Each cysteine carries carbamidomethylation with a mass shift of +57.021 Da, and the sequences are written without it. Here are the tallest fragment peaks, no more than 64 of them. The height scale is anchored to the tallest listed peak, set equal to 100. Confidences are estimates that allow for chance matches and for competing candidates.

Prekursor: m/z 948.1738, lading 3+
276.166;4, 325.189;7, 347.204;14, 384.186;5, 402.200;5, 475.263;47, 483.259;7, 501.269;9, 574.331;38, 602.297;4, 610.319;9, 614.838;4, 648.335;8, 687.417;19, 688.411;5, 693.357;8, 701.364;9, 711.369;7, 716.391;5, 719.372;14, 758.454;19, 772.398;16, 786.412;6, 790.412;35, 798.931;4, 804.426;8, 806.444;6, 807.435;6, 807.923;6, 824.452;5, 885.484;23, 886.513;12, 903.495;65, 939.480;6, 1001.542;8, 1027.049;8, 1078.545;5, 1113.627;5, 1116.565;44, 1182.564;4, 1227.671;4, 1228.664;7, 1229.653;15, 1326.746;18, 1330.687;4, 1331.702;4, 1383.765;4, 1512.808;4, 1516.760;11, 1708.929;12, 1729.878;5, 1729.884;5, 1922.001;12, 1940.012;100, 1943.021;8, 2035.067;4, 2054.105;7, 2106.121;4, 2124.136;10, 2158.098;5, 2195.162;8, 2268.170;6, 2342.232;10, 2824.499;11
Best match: VSAGSVFAALPLNVGETIDDQALVQATR (prob. 0.99)
Calculated mass: 2841.4872 Da
Mass error: +4.3 ppm
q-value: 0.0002
Neutral mass: 2841.500 Da
Peak annotations:
276.166;4 [y(2)], 325.189;7 [internal PLN], 347.204;14 [y(3)], 384.186;5 [b(5)-H2O], 402.200;5 [b(5)], 475.263;47 [y(4)], 483.259;7 [b(6)-H2O], 501.269;9 [b(6)], 574.331;38 [y(5)], 602.297;4 [?], 610.319;9 [internal PLNVGE], 614.838;4 [?], 648.335;8 [b(7)], 687.417;19 [y(6)], 688.411;5 [?], 693.357;8 [?], 701.364;9 [b(8)-H2O], 711.369;7 [?], 716.391;5 [?], 719.372;14 [b(8)], 758.454;19 [y(7)], 772.398;16 [b(9)-H2O], 786.412;6 [?], 790.412;35 [b(9)], 798.931;4 [?], 804.426;8 [?], 806.444;6 [?], 807.435;6 [?], 807.923;6 [?], 824.452;5 [?], 885.484;23 [b(10)-H2O], 886.513;12 [y(8)], 903.495;65 [b(10)], 939.480;6 [?], 1001.542;8 [y(9)], 1027.049;8 [y(19)++], 1078.545;5 [?], 1113.627;5 [b(12)], 1116.565;44 [y(10)], 1182.564;4 [?], 1227.671;4 [b(13)], 1228.664;7 [?], 1229.653;15 [y(11)], 1326.746;18 [b(14)], 1330.687;4 [y(12)], 1331.702;4 [y(12) 13C], 1383.765;4 [b(15)], 1512.808;4 [b(16)], 1516.760;11 [y(14)], 1708.929;12 [b(18)-H2O], 1729.878;5 [y(16)], 1729.884;5 [?], 1922.001;12 [y(18)-H2O], 1940.012;100 [y(18)], 1943.021;8 [?], 2035.067;4 [y(19)-H2O], 2054.105;7 [?], 2106.121;4 [y(20)-H2O], 2124.136;10 [y(20)], 2158.098;5 [?], 2195.162;8 [y(21)], 2268.170;6 [?], 2342.232;10 [y(22)], 2824.499;11 [?]

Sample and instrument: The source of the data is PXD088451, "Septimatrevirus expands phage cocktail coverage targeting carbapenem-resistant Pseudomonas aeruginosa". Enzyme: trypsin. Mass spectrometer: timsTOF HT.